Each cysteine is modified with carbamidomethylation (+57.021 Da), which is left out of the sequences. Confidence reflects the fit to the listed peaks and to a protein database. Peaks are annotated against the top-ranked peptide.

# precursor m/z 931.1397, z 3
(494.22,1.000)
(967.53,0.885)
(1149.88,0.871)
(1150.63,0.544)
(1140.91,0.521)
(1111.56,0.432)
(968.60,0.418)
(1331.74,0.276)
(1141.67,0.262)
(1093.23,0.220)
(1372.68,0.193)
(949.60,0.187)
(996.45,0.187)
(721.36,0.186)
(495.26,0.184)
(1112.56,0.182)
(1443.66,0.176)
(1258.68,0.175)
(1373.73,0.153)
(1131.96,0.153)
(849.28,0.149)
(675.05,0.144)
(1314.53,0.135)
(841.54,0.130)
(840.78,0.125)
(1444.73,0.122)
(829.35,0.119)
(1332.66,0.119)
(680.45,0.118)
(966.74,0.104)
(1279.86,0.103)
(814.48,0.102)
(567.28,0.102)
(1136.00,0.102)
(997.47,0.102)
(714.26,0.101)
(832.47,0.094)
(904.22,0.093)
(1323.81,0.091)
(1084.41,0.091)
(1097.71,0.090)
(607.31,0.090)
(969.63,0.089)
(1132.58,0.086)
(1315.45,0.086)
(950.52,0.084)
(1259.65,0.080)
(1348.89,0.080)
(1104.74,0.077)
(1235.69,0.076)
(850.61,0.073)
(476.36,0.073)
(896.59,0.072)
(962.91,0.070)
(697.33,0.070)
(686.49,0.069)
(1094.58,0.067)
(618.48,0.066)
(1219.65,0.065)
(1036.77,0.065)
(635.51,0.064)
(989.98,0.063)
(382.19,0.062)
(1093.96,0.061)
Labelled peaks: 476.36 = y(4)-H2O, 494.22 = y(4), 495.26 = y(4) 13C, 607.31 = y(5), 618.48 = b(12)++, 675.05 = b(13)++, 680.45 = b(6), 721.36 = y(6), 840.78 = b(16)++, 849.28 = y(7), 962.91 = b(18)-H2O++, 967.53 = b(9), 968.60 = b(9) 13C, 996.45 = y(8), 997.47 = y(8) 13C, 1093.23 = b(20)++, 1094.58 = y(9)-NH3, 1111.56 = y(9), 1112.56 = y(9) 13C, 1149.88 = b(21)++, 1235.69 = b(12), 1258.68 = y(10) or y(23)++, 1279.86 = b(23)++, 1348.89 = b(13), 1372.68 = y(11), 1373.73 = y(11) 13C, 1443.66 = y(12), 1444.73 = y(12) 13C
Call: KFAAYVSSIPGNIANFDFQNLPYSK
How sure: confident, 99%
Monoisotopic mass: 2790.4017 Da | Error: -1.6 ppm | Intensity explained: 59% | Source protein: Alkaline amylopullulanas (mhp605, Q5ZZV2) | Protein positions: 415-439 | Organism: Mesomycoplasma hyopneumoniae | Neutral mass: 2790.397 Da | Order not shown by the fragments: K1-V6, S7-I9, P10-N12, N15-F16, P22-Y23, S24-K25

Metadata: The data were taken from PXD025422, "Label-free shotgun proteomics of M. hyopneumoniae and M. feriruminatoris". The study's record names Mesomycoplasma hyopneumoniae 232 and Mycoplasma feriruminatoris. Sample conditions: strain: 232; material: cells; medium: Hayflick medium without glucose with 0.5% sodium pyruvate; time: 48 h growth. Digested with trypsin. Spectra from LTQ Orbitrap Velos, fragmentation method CID. Fragment m/z values are accurate only to about 0.5.